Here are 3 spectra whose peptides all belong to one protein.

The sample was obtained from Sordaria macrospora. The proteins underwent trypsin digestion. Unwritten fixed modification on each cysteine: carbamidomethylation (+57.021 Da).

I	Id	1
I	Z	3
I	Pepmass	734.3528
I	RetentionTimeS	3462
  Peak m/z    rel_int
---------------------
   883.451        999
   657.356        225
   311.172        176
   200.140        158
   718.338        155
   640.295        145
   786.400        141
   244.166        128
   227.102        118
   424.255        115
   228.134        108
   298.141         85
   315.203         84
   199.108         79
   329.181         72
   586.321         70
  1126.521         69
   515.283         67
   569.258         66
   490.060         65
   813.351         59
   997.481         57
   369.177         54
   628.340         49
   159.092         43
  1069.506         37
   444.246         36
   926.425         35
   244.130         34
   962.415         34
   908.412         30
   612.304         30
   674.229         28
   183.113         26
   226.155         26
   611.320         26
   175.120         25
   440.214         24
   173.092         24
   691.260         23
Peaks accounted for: 244.166 is y2, 315.203 is y3, 444.246 is y4, 515.283 is y5, 586.321 is y6, 657.356 is y7, 786.400 is y8, 883.451 is y9, 228.134 is b2, 329.181 is b3, 628.340 is b5, 226.155 is y2-H2O, 311.172 is b3-H2O, 424.255 is b4-H2O, 611.320 is b5-NH3, 200.140 is a2, 199.108 is int. EP-CO, 227.102 is int. EP, 298.141 is int. PEA, 369.177 is int. PEAA, 440.214 is int. PEAAA, 569.258 is int. PEAAAE, 159.092 is immonium W
Interpretation: NLTLWTSSDNGEPEAAAEAPK (confident)

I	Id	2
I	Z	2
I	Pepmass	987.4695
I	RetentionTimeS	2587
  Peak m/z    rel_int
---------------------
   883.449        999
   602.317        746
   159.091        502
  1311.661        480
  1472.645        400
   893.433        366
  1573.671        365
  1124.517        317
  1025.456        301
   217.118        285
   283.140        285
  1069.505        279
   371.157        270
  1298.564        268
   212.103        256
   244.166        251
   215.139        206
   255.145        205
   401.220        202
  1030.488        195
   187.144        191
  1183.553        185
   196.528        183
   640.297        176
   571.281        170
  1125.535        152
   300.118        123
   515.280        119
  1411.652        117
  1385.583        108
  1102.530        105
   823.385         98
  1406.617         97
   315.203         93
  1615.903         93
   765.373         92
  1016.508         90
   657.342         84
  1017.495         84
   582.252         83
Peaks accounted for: 244.166 is y2, 315.203 is y3, 515.280 is y5, 883.449 is y9, 1069.505 is y11, 1183.553 is y12, 1298.564 is y13, 1472.645 is y15, 1573.671 is y16, 215.139 is b2, 401.220 is b3, 571.281 is b5-H2O, 187.144 is a2, 159.091 is immonium W
Interpretation: TLWTSSDNGEPEAAAEAPK (fairly confident)

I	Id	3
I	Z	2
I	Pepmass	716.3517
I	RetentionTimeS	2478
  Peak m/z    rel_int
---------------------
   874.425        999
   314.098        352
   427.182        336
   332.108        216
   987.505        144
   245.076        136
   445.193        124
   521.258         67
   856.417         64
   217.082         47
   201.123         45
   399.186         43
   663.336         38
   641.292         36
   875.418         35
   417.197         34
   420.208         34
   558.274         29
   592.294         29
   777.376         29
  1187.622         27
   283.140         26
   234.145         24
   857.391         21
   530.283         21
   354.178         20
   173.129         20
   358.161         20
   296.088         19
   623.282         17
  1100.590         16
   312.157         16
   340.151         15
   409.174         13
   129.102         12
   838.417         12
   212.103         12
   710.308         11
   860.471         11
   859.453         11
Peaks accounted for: 234.145 is y2, 420.208 is y4, 521.258 is y5, 592.294 is y6, 663.336 is y7, 777.376 is y8, 874.425 is y9, 987.505 is y10, 1100.590 is y11, 1187.622 is y12, 245.076 is b2, 332.108 is b3, 445.193 is b4, 558.274 is b5, 129.102 is y1-H2O, 856.417 is y9-H2O, 857.391 is y9-NH3, 314.098 is b3-H2O, 427.182 is b4-H2O, 217.082 is a2, 417.197 is a4, 530.283 is a5, 173.129 is int. SL-CO, 201.123 is int. SL, 212.103 is int. PN, 283.140 is int. PNA, 354.178 is int. PNAA
Interpretation: DESLIPNAATGESK (confident)

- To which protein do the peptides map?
  14-3-3 domain-containing protein (SMACR_04577, A0A8S9A2I6).

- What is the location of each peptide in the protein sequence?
  DESLIPNAATGESK (85-98), NLTLWTSSDNGEPEAAAEAPK (207-227), TLWTSSDNGEPEAAAEAPK (209-227).

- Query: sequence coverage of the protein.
  covered=35; length=247 residues; coverage=14%